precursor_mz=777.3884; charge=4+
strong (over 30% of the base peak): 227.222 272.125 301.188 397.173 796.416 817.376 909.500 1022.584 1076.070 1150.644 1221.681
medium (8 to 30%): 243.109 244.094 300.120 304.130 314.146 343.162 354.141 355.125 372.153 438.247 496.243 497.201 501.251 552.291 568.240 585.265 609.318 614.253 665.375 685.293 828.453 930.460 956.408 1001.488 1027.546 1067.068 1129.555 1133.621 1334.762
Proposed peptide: GDVAGNAQQDPPSDVSSFIAQIIMLNHPGK
Confidence: confident, 99%
Monoisotopic mass: 3105.5189 Da
Precursor error: +1.8 ppm
Backbone bonds with an ion: 16 of 29
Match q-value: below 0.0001
Protein: Elongation factor 1-alpha (eef1a1l3, Q7ZWA1)
Taxon: Danio rerio
Peak annotations: y3 at 301.188, y4 at 438.247, y5 at 552.291, y6 at 665.375, y7 at 796.416, y8 at 909.500, y9 at 1022.584, y10 at 1150.644, y11 at 1221.681, y12 at 1334.762, y15^2 at 828.453, y19^2 at 1027.546, y20^2 at 1076.070, b3 at 272.125, b4 at 343.162, b7 at 585.265, b10 at 956.408, y10-NH3 at 1133.621, y20-H2O^2 at 1067.068, b6-NH3 at 497.201, b7-NH3 at 568.240, internal AGN at 243.109, internal QD at 244.094, internal PSD at 300.120, internal NAQ at 314.146, internal QQD at 372.153, internal DPPS at 397.173, internal PPSDV at 496.243

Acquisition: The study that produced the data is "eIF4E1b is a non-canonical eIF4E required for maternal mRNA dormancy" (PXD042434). The biological source of the sample is Danio rerio. The proteins had been digested by trypsin. Peptide fragmentation: HCD.